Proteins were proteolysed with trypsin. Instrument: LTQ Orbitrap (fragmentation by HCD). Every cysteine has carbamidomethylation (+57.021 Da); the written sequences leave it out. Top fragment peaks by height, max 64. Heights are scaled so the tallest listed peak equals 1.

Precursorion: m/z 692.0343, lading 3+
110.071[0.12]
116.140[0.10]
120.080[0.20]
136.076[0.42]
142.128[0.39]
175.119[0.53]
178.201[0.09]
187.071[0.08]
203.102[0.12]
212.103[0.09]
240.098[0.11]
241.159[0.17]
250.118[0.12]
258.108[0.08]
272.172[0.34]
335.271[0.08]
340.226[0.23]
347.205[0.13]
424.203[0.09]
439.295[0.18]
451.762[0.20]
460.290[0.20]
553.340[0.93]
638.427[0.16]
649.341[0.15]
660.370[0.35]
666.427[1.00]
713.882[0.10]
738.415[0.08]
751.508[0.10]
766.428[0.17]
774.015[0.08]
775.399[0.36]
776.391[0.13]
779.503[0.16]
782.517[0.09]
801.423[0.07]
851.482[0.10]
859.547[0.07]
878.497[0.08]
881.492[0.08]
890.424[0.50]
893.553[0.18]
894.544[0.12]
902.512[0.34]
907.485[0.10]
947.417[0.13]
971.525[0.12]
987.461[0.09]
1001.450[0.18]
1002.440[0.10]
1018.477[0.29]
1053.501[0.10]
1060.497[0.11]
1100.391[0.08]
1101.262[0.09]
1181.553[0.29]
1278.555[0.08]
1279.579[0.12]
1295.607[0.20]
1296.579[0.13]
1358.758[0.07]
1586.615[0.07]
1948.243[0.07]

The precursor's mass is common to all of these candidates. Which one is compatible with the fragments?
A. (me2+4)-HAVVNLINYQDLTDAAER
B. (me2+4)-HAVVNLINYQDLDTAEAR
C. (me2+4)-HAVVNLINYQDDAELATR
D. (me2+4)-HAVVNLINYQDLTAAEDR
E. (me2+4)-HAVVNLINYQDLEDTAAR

(me2+4)-HAVVNLINYQDDAELATR, option C. Per candidate, the matched b and y ions number 13 for A, 13 for B, 16 for C, 13 for D and 13 for E.

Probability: 0.90
Labelled peaks: 175.119 = y(1)+; 347.205 = y(3)+; 460.290 = y(4)+; 660.370 = y(6)+; 775.399 = y(7)+; 890.424 = y(8)+; 1018.477 = y(9)+; 1181.553 = y(10)+; 1295.607 = y(11)+; 241.159 = b(2)+; 340.226 = b(3)+; 439.295 = b(4)+; 553.340 = b(5)+; 666.427 = b(6)+; 779.503 = b(7)+; 893.553 = b(8)+; 1001.450 = y(9)-NH3+; 1278.555 = y(11)-NH3+; 142.128 = a(1)+; 638.427 = a(6)+; 187.071 = int DA; 110.071 = immonium H; 136.076 = immonium Y